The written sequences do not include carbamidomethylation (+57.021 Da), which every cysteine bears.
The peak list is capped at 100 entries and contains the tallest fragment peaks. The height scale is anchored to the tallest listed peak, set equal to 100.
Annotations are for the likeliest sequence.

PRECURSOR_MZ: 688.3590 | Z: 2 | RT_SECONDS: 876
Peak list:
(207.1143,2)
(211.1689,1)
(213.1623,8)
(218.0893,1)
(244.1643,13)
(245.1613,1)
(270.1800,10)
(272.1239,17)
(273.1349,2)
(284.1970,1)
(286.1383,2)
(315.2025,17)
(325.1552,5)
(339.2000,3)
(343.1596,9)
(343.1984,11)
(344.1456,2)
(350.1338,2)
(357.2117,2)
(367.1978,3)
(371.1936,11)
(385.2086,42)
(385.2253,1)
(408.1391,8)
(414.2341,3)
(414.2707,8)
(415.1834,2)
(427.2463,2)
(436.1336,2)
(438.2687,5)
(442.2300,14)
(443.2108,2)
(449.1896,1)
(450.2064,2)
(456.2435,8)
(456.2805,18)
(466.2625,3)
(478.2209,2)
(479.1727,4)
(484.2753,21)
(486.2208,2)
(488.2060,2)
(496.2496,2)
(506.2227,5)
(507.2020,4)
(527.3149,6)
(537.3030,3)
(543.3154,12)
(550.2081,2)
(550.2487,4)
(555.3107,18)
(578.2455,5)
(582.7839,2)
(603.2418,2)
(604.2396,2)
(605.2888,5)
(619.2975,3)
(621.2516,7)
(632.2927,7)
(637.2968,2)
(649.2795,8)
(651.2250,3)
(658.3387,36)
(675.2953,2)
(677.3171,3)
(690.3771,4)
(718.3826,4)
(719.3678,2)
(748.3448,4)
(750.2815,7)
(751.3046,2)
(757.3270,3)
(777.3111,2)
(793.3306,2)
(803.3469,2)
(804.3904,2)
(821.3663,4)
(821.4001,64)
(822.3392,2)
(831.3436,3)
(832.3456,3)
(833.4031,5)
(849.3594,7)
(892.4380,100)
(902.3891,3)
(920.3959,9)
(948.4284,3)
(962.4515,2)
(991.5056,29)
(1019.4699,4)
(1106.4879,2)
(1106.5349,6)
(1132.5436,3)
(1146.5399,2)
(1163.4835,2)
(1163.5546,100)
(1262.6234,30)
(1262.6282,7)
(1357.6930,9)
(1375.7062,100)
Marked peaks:
- y2 +PK, 244.16
- y3 +A, 315.20
- y4 +V, 414.27
- y5 +E, 543.32
- y6 +D, 658.34
- y7 +Y, 821.40
- y8 +A, 892.44
- y9 +V, 991.51
- y9(2+), 496.25
- y10 +D, 1106.53
- y11 +G, 1163.55
- y12 +V, 1262.63
- b2 +IV, 213.16
- b3 +G, 270.18
- b4 +D, 385.21
- b5 +V, 484.28
- b6 +A, 555.31
- b7 +Y, 718.38
- b8 +D, 833.40
- b9 +E, 962.45
- b11 +VA, 1132.54
- y11-17, 1146.54
- b4-18, 367.20
- b5-18, 466.26
- b6-18, 537.30
- a4, 357.21
- a5, 456.28
- a6, 527.31
- a7, 690.38
- precursor, 1375.71
- internal VGD, 272.12
- internal DVA, 286.14
- internal GDVA, 343.16
- internal DEV, 344.15
- internal AYD, 350.13
- internal VGDV, 371.19
- internal YDE, 408.14
- internal DEVA, 415.18
- internal AYDE, 479.17
Shortlist: {"IVGDVAYDEVAPK": "firm"}
PTMs: none; Formula: C62H98N14O21; Monoisotopic mass: 1374.7031 Da; Error: +0.3 ppm; Explained intensity: 74%; Protein's organism: Akkermansia muciniphila; Precursor neutral mass: 1374.703 Da; Order not shown by the fragments: P12-K13

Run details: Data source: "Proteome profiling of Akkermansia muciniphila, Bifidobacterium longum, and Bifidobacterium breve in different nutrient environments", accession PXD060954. The sample was taken from Akkermansia muciniphila ATCC BAA-835. The sample: strain: ATCC BAA-835; treatment: monoculture; medium: BHI base medium; material: cell pellet; time: 24 h. The digestion used trypsin. The instrument used was timsTOF Pro.